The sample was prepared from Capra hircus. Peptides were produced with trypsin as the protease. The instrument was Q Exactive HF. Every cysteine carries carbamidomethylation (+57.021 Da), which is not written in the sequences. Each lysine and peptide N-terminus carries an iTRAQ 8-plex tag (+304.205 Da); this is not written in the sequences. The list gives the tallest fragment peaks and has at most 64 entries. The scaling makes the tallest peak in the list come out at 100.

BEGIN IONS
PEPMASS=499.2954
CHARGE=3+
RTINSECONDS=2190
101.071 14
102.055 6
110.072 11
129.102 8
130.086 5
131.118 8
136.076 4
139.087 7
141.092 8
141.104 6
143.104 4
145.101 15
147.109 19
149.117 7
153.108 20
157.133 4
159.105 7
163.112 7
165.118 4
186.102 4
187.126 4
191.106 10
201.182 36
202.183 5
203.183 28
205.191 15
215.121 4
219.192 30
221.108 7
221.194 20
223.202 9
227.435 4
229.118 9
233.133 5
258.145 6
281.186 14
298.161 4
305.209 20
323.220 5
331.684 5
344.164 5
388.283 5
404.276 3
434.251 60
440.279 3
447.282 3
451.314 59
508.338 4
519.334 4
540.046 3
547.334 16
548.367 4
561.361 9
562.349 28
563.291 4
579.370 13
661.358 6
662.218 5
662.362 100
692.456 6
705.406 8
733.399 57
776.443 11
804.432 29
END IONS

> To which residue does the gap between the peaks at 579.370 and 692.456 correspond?
They sit 113.086 apart, and that matches leucine or isoleucine (L/I) (residue mass 113.084).

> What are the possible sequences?
EIDAALQK, fairly high

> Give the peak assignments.
101.071	imm Q
102.055	imm E
229.118	internal ID
305.209	cleaved tag
434.251	b1
451.314	y1
519.334	a2
547.334	b2
561.361	y2-H2O
562.349	y2-NH3
579.370	y2
662.362	b3
692.456	y3
705.406	a4
733.399	b4
776.443	a5
804.432	b5

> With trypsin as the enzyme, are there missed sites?
None.

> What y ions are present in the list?
y1, y2 and y3.

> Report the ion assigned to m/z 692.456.
mz=692.456; ion=y3; description=the last 3 residues (LQK), charge 1+